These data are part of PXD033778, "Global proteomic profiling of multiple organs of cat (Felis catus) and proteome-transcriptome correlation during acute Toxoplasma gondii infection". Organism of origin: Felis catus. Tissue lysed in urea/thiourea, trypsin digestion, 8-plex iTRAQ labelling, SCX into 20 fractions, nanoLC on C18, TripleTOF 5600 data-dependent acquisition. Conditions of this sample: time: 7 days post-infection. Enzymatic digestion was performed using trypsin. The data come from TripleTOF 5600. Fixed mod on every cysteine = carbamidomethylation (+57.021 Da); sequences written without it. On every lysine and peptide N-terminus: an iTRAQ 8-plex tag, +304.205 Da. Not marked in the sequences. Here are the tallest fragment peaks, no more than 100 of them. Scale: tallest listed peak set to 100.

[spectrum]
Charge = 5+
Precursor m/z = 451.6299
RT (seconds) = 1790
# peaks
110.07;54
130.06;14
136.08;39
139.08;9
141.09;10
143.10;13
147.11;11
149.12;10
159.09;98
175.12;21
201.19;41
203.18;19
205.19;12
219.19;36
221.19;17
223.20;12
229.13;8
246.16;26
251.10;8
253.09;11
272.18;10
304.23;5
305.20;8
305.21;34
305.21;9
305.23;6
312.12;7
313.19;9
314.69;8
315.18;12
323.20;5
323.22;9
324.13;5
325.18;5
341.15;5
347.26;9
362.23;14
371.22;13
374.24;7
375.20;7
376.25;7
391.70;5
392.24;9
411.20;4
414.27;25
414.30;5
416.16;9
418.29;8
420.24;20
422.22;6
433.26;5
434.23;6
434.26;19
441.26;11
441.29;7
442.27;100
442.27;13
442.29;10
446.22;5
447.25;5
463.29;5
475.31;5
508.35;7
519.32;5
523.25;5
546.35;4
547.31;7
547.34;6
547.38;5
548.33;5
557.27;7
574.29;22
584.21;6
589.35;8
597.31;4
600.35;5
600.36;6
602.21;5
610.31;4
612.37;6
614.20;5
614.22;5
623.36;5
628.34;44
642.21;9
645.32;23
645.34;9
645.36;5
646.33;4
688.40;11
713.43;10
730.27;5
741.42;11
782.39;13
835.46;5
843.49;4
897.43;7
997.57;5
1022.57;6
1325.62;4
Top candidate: HWILPQDYDHAQAEAR 99%
Modifications: only the fixed ones
Chemical formula: C94[13C]7H148N29[15N]O29
Precursor mass error: -4.5 ppm
Share of listed intensity explained: 33%
Bonds covered: 9 of 15
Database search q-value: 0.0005
Source protein: EF-hand domain-containing protein (RCN1, A0ABI7XJI8)
Protein's organism: Felis catus
Observed mass: 2253.113 Da
Interpreted peaks:
| m/z | ion |
|---|---|
| 110.07 | immonium H |
| 136.08 | immonium Y |
| 159.09 | immonium W |
| 175.12 | y1 |
| 229.13 | y2-NH3 |
| 246.16 | y2 |
| 305.21 | tag ion |
| 324.13 | internal DHA |
| 341.15 | internal PQD |
| 371.22 | b3++ |
| 375.20 | y3 |
| 391.70 | y7++ |
| 414.27 | a1 |
| 416.16 | internal YDH |
| 442.27 | b1 |
| 557.27 | y5-NH3 |
| 574.29 | y5 |
| 600.35 | a2 |
| 645.34 | y6 |
| 713.43 | a3 |
| 741.42 | b3 |
| 782.39 | y7 |
| 897.43 | y8 |